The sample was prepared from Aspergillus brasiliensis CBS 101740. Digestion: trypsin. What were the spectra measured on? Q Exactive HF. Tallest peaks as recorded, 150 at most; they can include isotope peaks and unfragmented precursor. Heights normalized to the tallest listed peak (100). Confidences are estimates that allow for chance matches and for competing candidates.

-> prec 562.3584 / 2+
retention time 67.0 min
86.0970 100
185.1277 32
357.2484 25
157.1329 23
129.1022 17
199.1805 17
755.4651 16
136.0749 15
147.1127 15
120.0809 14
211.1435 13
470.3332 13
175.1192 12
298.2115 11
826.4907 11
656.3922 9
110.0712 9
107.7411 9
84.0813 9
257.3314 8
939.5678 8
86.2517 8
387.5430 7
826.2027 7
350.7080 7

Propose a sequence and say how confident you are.
LALAVADIPIK
ID confidence: 0.99
Other possibilities: none

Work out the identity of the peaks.
m/z 84.0813: Imm-K-NH3
m/z 86.0970: Imm-L/I
m/z 129.1022: y1-H2O+
m/z 147.1127: y1+
m/z 157.1329: a2+
m/z 185.1277: b2+
m/z 211.1435: int(IP)
m/z 298.2115: b3+
m/z 357.2484: y3+
m/z 470.3332: y4+
m/z 656.3922: y6+
m/z 755.4651: y7+
m/z 826.4907: y8+